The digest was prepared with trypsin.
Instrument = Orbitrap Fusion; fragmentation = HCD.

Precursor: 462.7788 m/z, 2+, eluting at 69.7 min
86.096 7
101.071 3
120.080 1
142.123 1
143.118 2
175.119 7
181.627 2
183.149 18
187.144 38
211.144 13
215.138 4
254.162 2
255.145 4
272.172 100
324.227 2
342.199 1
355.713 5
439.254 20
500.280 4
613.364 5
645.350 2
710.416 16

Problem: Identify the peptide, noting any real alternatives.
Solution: TLPLLDPR, very high

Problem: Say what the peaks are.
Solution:
y1+: 175.119
y2+: 272.172
y4+: 500.280
y5+: 613.364
y6+: 710.416
y6++: 355.713
b2+: 215.138
y2-H2O+: 254.162
y2-NH3+: 255.145
a2+: 187.144
internal LP-CO: 183.149
internal LP: 211.144
internal LPL: 324.227
internal LLD: 342.199
internal PLLD: 439.254
L/I immonium: 86.096

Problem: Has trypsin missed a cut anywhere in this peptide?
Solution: Zero.

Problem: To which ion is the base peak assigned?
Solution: m/z 272.172 = y2+; the last 2 residues (PR), charge 1+.

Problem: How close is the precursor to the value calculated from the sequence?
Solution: Expected m/z 462.7793; deviation -1.0 ppm.